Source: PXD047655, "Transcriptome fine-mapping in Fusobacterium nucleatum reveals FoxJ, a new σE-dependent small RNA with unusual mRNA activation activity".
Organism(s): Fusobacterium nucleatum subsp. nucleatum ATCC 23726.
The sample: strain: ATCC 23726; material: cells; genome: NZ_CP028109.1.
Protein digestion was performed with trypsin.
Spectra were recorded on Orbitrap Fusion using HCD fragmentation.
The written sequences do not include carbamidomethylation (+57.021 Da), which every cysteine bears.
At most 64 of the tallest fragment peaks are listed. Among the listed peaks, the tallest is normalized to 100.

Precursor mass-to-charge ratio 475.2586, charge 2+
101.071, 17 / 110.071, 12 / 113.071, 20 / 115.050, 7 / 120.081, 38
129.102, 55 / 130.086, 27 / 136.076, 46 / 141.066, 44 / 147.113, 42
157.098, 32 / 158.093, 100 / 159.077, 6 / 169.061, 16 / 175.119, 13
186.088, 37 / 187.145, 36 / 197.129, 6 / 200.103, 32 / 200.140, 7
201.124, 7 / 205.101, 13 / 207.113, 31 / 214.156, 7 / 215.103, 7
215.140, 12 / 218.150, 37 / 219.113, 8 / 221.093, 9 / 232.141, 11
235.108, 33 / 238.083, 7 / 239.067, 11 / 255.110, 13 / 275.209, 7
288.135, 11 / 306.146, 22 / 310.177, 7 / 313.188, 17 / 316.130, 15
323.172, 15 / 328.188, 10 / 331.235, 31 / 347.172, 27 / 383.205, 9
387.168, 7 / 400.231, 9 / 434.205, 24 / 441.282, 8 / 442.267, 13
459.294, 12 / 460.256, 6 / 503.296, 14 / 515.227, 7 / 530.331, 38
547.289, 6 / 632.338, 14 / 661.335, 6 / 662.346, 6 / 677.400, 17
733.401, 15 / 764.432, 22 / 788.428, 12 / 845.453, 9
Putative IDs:
#1 NASFAQIAK, confident
Modifications: none; Elemental formula: C42H68N12O13; Calculated monoisotopic mass: 948.5029 Da; Explained intensity: 53%; From protein: Cell division protein SepF (HMPREF0397_0207, D5RAH2); Neutral mass: 948.503 Da; Order not fixed by the main ion series: N1-A2
Fragment matches: 101.071 [imm. Q]; 120.081 [imm. F]; 129.102 [y1-18]; 130.086 [y1-17]; 147.113 [y1]; 158.093 [a2]; 169.061 [b2-17]; 186.088 [b2]; 200.140 [y2-18]; 201.124 [y2-17]; 218.150 [y2]; 255.110 [b3-18]; 288.135 [ASF-18 internal]; 306.146 [ASF internal]; 313.188 [AQI internal]; 331.235 [y3]; 347.172 [FAQ internal]; 434.205 [SFAQ internal]; 441.282 [y4-18]; 442.267 [y4-17]; 459.294 [y4]; 460.256 [FAQI internal]; 530.331 [y5]; 677.400 [y6]; 764.432 [y7]